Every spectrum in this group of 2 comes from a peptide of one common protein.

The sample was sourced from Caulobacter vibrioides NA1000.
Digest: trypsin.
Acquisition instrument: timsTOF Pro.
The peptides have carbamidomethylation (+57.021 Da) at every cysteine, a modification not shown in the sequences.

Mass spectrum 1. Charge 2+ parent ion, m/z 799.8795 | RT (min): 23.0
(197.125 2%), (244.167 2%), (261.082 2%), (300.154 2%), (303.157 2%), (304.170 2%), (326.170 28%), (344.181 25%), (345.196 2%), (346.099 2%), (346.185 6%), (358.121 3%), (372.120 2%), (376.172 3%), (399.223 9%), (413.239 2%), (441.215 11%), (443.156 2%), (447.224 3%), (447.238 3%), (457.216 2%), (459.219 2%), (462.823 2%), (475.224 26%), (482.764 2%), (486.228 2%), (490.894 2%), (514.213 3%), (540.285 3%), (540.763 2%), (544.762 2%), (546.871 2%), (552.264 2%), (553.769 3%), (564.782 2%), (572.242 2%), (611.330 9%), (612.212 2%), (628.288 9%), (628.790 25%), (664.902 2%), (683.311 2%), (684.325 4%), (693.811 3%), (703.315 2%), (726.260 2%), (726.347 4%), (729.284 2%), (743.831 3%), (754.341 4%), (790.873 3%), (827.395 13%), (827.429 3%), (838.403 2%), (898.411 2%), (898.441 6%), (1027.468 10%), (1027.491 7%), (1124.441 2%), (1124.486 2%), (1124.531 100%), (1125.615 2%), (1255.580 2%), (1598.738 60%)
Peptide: LTEMPEATDAVHER, almost certain
Identified fragments:
- b2-H2O, 197.125
- b3-H2O, 326.170
- b3, 344.181
- y3, 441.215
- a4, 447.224
- b4-H2O, 457.216
- b4, 475.224
- int PEATD, 514.213
- y4, 540.285
- y10-H2O²⁺, 553.769
- y5, 611.330
- y11²⁺, 628.288
- b6-H2O, 683.311
- y6, 726.347
- b7-H2O, 754.341
- precursor-H2O²⁺, 790.873
- y7, 827.395
- y8, 898.441
- y9, 1027.491
- y10, 1124.531
- y11, 1255.580
- precursor, 1598.738

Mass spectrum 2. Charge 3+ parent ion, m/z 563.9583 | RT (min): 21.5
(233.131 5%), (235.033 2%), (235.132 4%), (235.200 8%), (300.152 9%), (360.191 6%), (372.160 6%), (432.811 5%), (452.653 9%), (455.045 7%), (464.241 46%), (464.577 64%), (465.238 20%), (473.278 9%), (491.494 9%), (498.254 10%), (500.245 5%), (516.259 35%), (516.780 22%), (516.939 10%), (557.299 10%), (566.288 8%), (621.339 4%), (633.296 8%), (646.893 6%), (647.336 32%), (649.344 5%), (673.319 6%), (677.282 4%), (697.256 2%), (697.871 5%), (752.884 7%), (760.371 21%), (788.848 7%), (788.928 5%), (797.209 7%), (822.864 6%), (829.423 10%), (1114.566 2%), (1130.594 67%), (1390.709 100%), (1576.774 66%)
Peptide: LGEPYVTTRPGAEGSR, almost certain
Identified fragments:
- b3, 300.152
- int PYV, 360.191
- y13³⁺, 464.241
- y13³⁺ iso1, 464.577
- y10²⁺, 516.259
- y12²⁺, 647.336
- y7, 673.319
- y14²⁺, 760.371
- y8, 829.423
- b10, 1114.566
- y11, 1130.594
- y13, 1390.709
- y15, 1576.774

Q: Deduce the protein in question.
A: histidine kinase (CCNA_00248, A0A0H3C350).

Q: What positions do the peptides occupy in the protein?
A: LTEMPEATDAVHER (294-307), LGEPYVTTRPGAEGSR (398-413).

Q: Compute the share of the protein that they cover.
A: Coverage: 30 of 466 residues, 6%.